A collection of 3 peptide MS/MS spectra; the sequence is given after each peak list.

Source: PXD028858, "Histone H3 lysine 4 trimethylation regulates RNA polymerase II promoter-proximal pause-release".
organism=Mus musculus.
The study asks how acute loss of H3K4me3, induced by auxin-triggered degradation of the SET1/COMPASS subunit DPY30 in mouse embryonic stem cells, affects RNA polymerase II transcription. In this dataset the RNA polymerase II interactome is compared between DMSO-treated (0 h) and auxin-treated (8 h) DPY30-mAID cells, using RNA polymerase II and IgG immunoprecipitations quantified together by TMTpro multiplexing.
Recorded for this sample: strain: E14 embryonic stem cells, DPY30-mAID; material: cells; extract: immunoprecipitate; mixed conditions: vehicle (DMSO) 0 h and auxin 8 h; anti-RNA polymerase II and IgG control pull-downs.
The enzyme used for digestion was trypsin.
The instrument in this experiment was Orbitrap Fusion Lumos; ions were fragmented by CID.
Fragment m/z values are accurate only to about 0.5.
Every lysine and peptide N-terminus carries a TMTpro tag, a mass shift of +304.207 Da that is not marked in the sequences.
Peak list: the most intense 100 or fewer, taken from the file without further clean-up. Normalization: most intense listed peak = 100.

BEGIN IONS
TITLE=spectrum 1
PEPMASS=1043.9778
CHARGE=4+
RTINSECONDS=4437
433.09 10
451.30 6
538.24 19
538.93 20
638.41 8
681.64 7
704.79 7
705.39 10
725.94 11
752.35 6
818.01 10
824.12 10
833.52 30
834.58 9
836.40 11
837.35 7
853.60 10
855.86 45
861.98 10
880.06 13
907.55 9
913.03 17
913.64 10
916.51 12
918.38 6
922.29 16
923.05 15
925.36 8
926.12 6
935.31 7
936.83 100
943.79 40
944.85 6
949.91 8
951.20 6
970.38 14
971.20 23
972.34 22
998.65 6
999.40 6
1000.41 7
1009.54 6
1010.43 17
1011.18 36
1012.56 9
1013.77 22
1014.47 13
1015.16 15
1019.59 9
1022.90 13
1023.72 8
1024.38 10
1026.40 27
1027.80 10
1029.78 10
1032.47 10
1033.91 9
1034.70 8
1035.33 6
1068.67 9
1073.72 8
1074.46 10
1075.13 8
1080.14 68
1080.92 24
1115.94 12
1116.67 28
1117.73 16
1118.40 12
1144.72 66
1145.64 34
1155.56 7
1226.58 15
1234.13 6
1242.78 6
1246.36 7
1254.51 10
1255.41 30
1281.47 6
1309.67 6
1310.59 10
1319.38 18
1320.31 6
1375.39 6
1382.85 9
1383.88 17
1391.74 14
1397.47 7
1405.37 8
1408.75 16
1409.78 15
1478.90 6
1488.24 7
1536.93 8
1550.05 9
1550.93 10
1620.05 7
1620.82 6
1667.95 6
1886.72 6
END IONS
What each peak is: 451.30 [y1]; 855.86 [y13^2]; 913.03 [y14^2]; 1115.94 [y18^2]; 1144.72 [y19^2]; 818.01 [y20^3]; 1254.51 [y21^2]; 1319.38 [y22^2]; 880.06 [y22^3]; 998.65 [y25^3]; 1080.14 [y27^3]; 433.09 [b1]; 1309.67 [b10]; 1408.75 [b11]; 943.79 [b15^2]; 1550.05 [b27^2]; 1488.24 [y25-H2O^2]; 918.38 [b7-H2O]; 1391.74 [b11-NH3]; 1409.78 [b11 M+1]
Hits:
1. QGSGSSQPM[+15.9949]EVQEGYGFGSDDPYSSAEPHVSGM[+15.9949]K - high
PTMs: oxidation on M9 and oxidation on M33 | Mass error: -1.2 ppm | Observed mass: 4171.882 Da

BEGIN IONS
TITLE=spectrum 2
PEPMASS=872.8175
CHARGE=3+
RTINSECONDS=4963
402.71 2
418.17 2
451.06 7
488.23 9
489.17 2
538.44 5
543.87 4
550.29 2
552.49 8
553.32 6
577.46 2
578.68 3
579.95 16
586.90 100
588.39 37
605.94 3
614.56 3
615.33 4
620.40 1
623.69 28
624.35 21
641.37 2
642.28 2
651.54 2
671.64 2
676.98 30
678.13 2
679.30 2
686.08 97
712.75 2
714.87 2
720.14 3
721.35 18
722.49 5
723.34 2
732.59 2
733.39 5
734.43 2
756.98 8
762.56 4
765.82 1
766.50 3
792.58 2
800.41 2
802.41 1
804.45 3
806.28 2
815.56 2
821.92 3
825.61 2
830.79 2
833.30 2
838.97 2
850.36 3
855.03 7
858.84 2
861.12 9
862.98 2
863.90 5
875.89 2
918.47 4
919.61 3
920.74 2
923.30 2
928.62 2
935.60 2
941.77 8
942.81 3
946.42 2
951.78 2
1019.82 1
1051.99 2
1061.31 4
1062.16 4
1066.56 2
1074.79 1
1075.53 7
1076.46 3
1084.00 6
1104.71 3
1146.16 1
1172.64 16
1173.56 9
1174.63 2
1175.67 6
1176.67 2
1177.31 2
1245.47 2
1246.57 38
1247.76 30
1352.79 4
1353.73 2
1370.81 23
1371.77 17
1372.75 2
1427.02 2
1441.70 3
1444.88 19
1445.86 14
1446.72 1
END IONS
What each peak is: 679.30 [y3]; 766.50 [y4]; 1075.53 [y7]; 1172.64 [y8]; 586.90 [y8^2]; 1370.81 [y10]; 686.08 [y10^2]; 1441.70 [y11]; 721.35 [y11^2]; 756.98 [y12^2]; 733.39 [b4]; 804.45 [b5]; 918.47 [b6]; 488.23 [b7^2]; 1104.71 [b8]; 1175.67 [b9]; 588.39 [b9^2]; 1246.57 [b10]; 623.69 [b10^2]; 1444.88 [b12]; 676.98 [y10-H2O^2]; 734.43 [b4 M+1]; 919.61 [b6 M+1]; 1076.46 [y7 M+1]; 1173.56 [y8 M+1]; 1176.67 [b9 M+1]; 1247.76 [b10 M+1]; 1371.77 [y10 M+1]; 1445.86 [b12 M+1]
Hits:
1. LTTLANGEAAPTPPPDSEVK - high
PTMs: only the fixed ones | Mass error: +0.1 ppm | Observed mass: 2615.431 Da

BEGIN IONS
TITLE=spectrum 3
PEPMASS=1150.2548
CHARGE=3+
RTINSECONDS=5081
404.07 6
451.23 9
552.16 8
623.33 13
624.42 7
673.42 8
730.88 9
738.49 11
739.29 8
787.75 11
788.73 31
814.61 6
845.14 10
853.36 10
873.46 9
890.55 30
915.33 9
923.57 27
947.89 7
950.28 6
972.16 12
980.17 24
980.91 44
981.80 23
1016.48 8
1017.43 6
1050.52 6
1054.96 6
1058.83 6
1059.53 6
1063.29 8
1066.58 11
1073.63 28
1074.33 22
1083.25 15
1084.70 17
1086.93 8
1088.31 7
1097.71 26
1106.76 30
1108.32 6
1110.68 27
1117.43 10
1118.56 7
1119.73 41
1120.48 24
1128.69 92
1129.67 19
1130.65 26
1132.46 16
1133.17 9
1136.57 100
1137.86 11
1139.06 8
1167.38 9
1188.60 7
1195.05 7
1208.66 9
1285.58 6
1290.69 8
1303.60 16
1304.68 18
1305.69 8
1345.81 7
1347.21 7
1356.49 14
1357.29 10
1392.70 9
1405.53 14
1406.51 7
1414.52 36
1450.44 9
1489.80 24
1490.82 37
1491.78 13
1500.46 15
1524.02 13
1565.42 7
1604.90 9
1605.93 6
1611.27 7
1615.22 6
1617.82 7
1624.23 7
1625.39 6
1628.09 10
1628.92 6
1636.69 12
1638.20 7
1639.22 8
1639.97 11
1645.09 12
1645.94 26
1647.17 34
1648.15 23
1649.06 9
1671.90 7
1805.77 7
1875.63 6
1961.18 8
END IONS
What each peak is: 451.23 [y1]; 552.16 [y2]; 623.33 [y3]; 738.49 [y4]; 853.36 [y5]; 1016.48 [y6]; 1117.43 [y7]; 1303.60 [y8]; 1489.80 [y10]; 1604.90 [y11]; 1088.31 [y17^2]; 1345.81 [b6]; 673.42 [b6^2]; 845.14 [b9^2]; 873.46 [b10^2]; 980.91 [b12^2]; 1073.63 [b14^2]; 1356.49 [b18^2]; 1285.58 [y8-H2O]; 1671.90 [b9-NH3]; 1347.21 [b18-H2O^2]; 1490.82 [b21-H2O^2]; 624.42 [y3 M+1]; 1017.43 [y6 M+1]; 1118.56 [y7 M+1]; 1605.93 [y11 M+1]
Hits:
1. VFKQYANDNGVDGEWTYDDATK - high
PTMs: only the fixed ones | Mass error: +0.6 ppm | Observed mass: 3447.743 Da